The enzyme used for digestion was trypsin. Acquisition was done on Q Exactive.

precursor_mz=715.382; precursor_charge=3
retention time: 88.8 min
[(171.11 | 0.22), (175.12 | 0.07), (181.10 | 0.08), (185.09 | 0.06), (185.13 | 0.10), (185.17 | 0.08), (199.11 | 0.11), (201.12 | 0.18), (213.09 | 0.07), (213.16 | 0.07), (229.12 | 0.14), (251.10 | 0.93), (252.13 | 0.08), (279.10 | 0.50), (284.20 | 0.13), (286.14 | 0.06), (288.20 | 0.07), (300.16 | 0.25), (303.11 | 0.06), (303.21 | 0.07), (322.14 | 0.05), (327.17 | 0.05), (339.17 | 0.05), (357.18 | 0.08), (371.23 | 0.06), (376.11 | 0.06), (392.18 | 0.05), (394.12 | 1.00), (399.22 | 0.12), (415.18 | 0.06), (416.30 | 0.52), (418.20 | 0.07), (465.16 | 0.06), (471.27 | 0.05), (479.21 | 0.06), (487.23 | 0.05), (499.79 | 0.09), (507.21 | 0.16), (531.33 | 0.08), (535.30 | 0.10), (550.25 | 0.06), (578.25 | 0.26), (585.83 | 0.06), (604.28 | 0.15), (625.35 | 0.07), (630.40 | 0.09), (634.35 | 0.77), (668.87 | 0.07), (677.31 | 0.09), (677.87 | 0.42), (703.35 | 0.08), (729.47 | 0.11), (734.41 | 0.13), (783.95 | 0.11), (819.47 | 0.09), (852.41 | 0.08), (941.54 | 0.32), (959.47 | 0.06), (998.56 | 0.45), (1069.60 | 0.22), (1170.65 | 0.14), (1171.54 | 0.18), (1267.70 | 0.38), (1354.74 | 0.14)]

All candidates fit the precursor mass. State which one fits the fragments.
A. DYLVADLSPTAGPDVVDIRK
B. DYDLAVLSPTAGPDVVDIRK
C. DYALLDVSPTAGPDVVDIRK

B

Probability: 0.99
Marked peaks:
AV internal: 171.11
PT-18 internal: 181.10
SP internal: 185.09
LA internal: 185.13
VL-28 internal: 185.17
PT internal: 199.11
LS internal: 201.12
PD internal: 213.09
VL internal: 213.16
DL internal: 229.12
a2: 251.10
b2: 279.10
LAV internal: 284.20
SPT internal: 286.14
DLA internal: 300.16
y2: 303.21
PTAG internal: 327.17
SPTA internal: 357.18
AVLS internal: 371.23
b3-18: 376.11
YDL internal: 392.18
b3: 394.12
DLAV internal: 399.22
y3: 416.30
y8^2+: 471.27
a4: 479.21
y9^2+: 499.79
b4: 507.21
y4: 531.33
y10^2+: 535.30
a5: 550.25
b5: 578.25
y11^2+: 585.83
y12-18^2+: 625.35
y5: 630.40
y12^2+: 634.35
y13-18^2+: 668.87
b6: 677.31
y13^2+: 677.87
y6: 729.47
y14^2+: 734.41
y15^2+: 783.95
y16^2+: 819.47
y8: 941.54
y9: 998.56
y10: 1069.60
y11: 1170.65
y12: 1267.70
y13: 1354.74